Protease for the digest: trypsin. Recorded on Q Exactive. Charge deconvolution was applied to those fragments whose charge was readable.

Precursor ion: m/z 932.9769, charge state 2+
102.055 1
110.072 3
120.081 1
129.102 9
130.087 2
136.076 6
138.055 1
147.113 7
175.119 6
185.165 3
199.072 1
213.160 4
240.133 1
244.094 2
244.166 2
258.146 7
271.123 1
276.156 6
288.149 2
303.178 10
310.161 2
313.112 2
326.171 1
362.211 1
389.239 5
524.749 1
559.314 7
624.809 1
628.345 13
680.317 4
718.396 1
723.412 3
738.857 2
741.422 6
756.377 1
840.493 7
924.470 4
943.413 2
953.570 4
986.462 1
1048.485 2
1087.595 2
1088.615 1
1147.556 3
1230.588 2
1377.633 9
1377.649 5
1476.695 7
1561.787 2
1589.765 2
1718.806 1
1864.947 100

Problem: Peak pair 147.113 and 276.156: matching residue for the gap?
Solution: Spacing 129.043 -> glutamate (E), residue mass 129.043.

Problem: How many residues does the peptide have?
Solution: It contains 16 residues.

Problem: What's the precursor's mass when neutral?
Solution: Mass (neutral) 1863.939 Da, computed as (m/z − 1.00728) × 2.

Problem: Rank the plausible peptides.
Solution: MRPGTNVYEVTEVIEK
Certainty: 99%

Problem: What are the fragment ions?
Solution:
1864.947,parent+
129.102,y1-H2O+
258.146,y2-H2O+
1476.695,b13+
147.113,y1+
276.156,y2+
136.076,immonium Y
1377.649,b12+
389.239,y3+
680.317,b12-H2O++
924.470,parent-NH3++
1147.556,b10+
1230.588,b11-H2O+
288.149,b2+
1048.485,b9+
738.857,b13++
130.087,y1-NH3+
271.123,b2-NH3+
624.809,b11++
524.749,b9++
102.055,immonium E
718.396,y6+
756.377,b7+

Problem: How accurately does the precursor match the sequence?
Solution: With a calculated m/z of 932.9773, the error comes to -0.4 ppm.

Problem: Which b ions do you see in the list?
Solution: b2, b7, b9, b10, b11, b12 and b13.

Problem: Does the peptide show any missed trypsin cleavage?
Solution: No site was missed.